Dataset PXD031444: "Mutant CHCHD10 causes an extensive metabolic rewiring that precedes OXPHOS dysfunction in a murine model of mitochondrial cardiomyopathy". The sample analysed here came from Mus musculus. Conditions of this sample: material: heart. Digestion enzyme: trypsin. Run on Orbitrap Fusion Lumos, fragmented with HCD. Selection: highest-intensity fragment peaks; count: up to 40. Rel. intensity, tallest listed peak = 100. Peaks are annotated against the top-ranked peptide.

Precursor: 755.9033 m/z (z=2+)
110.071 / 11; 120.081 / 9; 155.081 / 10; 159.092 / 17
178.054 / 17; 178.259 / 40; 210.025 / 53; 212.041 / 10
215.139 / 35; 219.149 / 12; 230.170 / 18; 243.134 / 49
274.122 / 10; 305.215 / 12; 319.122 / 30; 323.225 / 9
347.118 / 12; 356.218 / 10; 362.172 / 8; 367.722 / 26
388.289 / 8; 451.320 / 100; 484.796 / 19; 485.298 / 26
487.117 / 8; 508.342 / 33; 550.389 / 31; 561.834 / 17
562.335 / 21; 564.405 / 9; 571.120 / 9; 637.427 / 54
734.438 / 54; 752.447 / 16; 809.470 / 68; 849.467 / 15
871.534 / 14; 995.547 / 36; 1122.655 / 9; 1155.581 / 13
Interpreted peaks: 451.320: y1, 550.389: y2, 637.427: y3, 752.447: y4, 809.470: y5, 995.547: y6, 1155.581: y7, 243.134: b2, 356.218: b3, 734.438: y4-H2O, 215.139: a2, 274.122: internal-IC[+57.0215], 319.122: internal-C[+57.0215]W-CO, 347.118: internal-C[+57.0215]W, 159.092: imm W, 305.215: cleaved tag
Putative peptide: ELIC[+57.0215]WGDSVK[+304.2071]
Assignment confidence: very strong, 99%
Mods: carbamidomethylation on C4 and a TMTpro tag on K10
Molecular formula: C61[13C]7H108N14[15N]2O20S
Precursor error: +6.5 ppm
Bond coverage: 8 of 9
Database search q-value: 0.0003
Source protein: Glycogen debranching enzyme (Agl, F8VPN4)
Location: 483-492
Organism: Mus musculus